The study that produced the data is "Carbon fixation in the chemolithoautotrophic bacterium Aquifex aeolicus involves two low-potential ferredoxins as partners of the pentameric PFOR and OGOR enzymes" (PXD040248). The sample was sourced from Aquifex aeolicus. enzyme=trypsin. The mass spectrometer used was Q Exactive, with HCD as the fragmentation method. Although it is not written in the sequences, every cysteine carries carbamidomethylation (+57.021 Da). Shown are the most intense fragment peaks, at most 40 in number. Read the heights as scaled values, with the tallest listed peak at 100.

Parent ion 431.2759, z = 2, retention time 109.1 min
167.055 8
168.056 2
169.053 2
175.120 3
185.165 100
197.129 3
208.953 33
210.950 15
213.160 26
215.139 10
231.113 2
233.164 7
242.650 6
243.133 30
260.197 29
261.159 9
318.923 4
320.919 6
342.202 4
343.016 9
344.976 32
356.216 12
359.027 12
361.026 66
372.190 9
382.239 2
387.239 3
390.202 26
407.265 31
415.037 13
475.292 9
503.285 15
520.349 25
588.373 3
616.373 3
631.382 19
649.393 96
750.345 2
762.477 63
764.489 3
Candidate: VLEIFLK (0.98)
Molecular formula: C43H72N8O10
Calculated monoisotopic mass: 860.5371 Da
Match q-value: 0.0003
Source protein: Sulfide-quinone reductase (sqr, O67931)
Residues: 406-412
Residues the ladder does not order: L6-K7
Fragment assignments: 185.165 a(2) | 649.393 y(5) | 762.477 y(6) | 407.265 y(3) | 243.133 internal LE | 260.197 y(2) | 213.160 b(2) | 390.202 internal EIF | 520.349 y(4) | 631.382 y(5)-H2O | 503.285 internal LEIF | 356.216 internal LEI | 215.139 internal LE-CO | 372.190 internal EIF-H2O | 261.159 internal IF | 233.164 internal IF-CO | 342.202 b(3)